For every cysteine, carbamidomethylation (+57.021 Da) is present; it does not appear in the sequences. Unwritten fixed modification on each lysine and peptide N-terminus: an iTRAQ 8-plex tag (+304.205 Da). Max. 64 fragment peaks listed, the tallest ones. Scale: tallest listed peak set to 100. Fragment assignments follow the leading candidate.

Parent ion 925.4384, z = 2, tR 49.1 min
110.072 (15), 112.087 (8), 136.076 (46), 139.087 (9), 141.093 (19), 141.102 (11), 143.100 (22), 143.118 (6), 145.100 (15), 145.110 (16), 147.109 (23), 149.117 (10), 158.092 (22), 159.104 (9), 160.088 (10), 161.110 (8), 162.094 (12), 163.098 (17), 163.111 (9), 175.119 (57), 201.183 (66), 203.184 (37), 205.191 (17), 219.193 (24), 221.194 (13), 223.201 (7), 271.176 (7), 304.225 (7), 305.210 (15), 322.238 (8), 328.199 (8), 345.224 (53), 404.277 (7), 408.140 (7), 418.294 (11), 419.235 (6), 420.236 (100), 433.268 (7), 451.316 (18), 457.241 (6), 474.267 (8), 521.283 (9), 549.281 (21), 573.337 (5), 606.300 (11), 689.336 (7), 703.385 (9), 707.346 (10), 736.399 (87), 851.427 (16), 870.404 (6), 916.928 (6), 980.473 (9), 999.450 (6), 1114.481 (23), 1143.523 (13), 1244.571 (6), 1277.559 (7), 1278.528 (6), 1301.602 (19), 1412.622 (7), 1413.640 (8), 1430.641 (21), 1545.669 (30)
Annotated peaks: [(175.119, "y1 +R"), (345.224, "y3 +GL"), (474.267, "y4 +E"), (573.337, "y5 +V"), (736.399, "y6 +Y"), (851.427, "y7 +D"), (980.473, "y8 +E"), (1143.523, "y9 +Y"), (1244.571, "y10 +T"), (1301.602, "y11 +G"), (1430.641, "y12 +Q[+0.9840]"), (420.236, "b1 +D"), (549.281, "b2 +Q[+0.9840]"), (606.300, "b3 +G"), (707.346, "b4 +T"), (870.404, "b5 +Y"), (999.450, "b6 +E"), (1114.481, "b7 +D"), (1277.559, "b8 +Y"), (158.092, "y1-NH3"), (271.176, "y2-NH3"), (328.199, "y3-NH3"), (457.241, "y4-NH3"), (1412.622, "y12-H2O"), (1413.640, "y12-NH3"), (689.336, "b4-H2O"), (1545.669, "b11-NH3"), (521.283, "a2"), (916.928, "p-NH3^2+"), (408.140, "internal YED"), (112.087, "immonium R-NH3"), (136.076, "immonium Y"), (305.210, "cleaved tag")]
ID: DQ[+0.9840]GTYEDYVEGLR (prob. 0.99)
Modifications: deamidation on Q2; Molecular formula: C73[13C]7H120N19[15N]O30; Precursor error: -3.3 ppm; Matched intensity: 59%; Bonds covered: 11 of 12; Protein match: Myosin light polypeptide 6 (MYL6, P60660); Taxon: Homo sapiens; Measured neutral mass: 1848.862 Da; Order not fixed by the main ion series: G11-L12

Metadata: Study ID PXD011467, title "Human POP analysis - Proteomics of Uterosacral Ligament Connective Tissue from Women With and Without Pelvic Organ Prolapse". Organism of origin: Homo sapiens. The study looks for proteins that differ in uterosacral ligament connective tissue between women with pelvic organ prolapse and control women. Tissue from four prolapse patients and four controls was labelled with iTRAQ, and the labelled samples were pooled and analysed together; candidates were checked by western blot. Digestion protease: trypsin. Measured on Q Exactive.